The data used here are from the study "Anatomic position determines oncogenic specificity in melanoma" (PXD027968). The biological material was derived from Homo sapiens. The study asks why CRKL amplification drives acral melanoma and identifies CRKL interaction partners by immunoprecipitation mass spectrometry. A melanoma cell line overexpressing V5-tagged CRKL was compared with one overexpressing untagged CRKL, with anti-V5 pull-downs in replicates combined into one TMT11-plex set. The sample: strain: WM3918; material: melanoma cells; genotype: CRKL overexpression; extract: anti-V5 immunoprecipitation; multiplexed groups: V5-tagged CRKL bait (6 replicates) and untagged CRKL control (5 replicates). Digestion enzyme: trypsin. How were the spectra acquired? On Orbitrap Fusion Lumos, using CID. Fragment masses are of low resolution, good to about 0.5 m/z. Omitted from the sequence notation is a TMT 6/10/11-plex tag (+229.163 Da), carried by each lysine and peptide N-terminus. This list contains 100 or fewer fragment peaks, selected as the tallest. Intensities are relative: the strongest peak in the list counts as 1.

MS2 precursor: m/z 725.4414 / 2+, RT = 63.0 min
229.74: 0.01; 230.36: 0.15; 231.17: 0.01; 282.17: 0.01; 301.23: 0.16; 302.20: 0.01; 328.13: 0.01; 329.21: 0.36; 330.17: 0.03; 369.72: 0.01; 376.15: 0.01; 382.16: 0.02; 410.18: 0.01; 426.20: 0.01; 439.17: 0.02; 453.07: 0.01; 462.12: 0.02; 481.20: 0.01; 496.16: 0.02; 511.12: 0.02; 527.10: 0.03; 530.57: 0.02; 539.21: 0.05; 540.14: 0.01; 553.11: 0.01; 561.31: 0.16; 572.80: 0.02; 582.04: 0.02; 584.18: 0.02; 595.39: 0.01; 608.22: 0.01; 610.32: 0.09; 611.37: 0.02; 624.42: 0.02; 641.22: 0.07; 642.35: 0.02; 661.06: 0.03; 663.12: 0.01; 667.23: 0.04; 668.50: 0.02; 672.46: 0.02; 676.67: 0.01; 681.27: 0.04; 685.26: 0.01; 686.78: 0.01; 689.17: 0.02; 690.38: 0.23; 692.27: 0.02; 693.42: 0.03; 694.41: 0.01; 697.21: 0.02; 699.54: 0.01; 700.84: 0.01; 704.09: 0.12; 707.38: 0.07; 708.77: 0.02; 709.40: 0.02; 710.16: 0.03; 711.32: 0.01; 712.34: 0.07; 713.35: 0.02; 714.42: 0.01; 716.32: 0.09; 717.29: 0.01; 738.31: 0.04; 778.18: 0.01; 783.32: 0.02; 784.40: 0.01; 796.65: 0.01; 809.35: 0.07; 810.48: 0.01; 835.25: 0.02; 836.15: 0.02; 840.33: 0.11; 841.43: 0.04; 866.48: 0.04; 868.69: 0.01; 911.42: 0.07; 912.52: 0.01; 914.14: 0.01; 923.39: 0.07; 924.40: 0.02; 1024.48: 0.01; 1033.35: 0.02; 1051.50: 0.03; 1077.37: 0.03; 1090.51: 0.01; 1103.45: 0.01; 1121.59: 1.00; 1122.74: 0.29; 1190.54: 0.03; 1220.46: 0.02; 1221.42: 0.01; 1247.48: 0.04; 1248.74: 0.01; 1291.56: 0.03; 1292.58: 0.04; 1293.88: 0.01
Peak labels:
y5 527.10
y6 584.18
y7 641.22
y8 712.34
y9 783.32
y10 840.33
y11 911.42
y13 1121.59
y13++ 561.31
b1 329.21
b3 539.21
b4 610.32
b5 667.23
b6 738.31
b7 809.35
b8 866.48
b9 923.39
b11 1077.37
b12 1190.54
b13 1247.48
a1 301.23
prec-H2O++ 716.32
b3 isotope 540.14
b4 isotope 611.37
y7 isotope 642.35
y8 isotope 713.35
y9 isotope 784.40
b7 isotope 810.48
y10 isotope 841.43
y11 isotope 912.52
b9 isotope 924.40
y13 isotope 1122.74
Peptide candidates:
1. VPLAGAAGGPGIGR[Dimethyl]: 90%
Error: +1.1 ppm; Bonds covered: 11 of 13; Protein: Small nuclear ribonucleoprotein-associated proteins B and B' (SNRPB, P14678); Location: 95-108; Organism: Homo sapiens